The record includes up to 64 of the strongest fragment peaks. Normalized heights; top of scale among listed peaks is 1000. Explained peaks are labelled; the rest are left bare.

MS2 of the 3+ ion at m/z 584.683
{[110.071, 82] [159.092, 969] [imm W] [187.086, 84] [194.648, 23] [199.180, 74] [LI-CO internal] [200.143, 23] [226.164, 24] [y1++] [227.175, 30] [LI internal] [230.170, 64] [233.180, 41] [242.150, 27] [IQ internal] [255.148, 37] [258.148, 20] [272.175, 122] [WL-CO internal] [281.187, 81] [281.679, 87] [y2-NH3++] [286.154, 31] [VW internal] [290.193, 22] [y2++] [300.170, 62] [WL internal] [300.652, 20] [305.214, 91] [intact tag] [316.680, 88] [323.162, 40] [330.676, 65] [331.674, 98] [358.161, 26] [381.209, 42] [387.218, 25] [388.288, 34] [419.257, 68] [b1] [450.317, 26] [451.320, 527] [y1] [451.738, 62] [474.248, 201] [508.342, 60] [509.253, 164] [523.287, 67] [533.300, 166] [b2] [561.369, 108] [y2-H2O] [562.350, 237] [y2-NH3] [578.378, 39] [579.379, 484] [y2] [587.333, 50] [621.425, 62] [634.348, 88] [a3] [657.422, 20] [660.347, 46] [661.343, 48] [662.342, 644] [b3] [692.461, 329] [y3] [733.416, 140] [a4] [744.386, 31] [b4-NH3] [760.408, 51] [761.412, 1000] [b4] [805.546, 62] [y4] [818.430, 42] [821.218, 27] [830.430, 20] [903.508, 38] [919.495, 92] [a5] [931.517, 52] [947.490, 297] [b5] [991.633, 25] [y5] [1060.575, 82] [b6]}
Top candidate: [+304.2071]-NNEVWLIQK[+304.2071] (very strong)
Bonds covered: 8 of 8 | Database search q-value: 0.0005 | Source protein: Heme-binding protein 2 (HEBP2, Q9Y5Z4) | Protein's organism: Homo sapiens | Stretches of unproven order: none

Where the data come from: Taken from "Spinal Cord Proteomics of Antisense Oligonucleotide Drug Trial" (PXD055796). organism=Homo sapiens. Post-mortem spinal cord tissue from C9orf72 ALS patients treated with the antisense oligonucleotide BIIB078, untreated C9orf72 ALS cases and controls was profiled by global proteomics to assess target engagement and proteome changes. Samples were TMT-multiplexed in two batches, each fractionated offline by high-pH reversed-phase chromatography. Conditions of this sample: run type: fraction series; material: spinal cord tissue; extract: high-pH reversed-phase peptide fraction; fraction: 06. Digestion enzyme: trypsin. Instrument and fragmentation method: Orbitrap Astral, HCD.